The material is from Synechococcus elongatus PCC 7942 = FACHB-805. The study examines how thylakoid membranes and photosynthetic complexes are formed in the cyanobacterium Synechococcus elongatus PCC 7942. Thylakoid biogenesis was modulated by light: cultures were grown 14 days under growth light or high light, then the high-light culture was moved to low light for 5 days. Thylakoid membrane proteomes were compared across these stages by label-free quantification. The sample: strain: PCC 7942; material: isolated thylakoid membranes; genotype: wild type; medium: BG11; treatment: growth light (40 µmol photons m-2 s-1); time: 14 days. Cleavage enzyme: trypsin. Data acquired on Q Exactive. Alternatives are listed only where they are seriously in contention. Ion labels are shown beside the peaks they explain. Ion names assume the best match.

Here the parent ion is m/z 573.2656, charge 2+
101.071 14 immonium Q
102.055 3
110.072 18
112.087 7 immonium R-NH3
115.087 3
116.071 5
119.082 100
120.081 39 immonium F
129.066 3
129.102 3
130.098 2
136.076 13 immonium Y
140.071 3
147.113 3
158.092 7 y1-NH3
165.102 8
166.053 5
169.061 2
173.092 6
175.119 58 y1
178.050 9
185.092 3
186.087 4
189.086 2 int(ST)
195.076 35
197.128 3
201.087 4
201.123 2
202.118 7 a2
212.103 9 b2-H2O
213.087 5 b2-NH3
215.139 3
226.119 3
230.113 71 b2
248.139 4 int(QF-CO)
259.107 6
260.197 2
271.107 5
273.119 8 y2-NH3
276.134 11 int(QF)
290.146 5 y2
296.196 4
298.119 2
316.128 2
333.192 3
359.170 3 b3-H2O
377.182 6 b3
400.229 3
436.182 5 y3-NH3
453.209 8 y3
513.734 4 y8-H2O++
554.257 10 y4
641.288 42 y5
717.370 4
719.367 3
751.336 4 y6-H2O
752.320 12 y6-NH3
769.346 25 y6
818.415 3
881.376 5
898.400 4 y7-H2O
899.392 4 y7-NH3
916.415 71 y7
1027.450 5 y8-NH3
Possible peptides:
1. TQFQSTYDR, probability 99%
Molecular formula: C49H72N14O18 | Theoretical neutral mass: 1144.5149 Da | Share of listed intensity explained: 63% | Backbone bonds with an ion: 7 of 8 | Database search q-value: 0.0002 | Stretches of unproven order: T1-Q2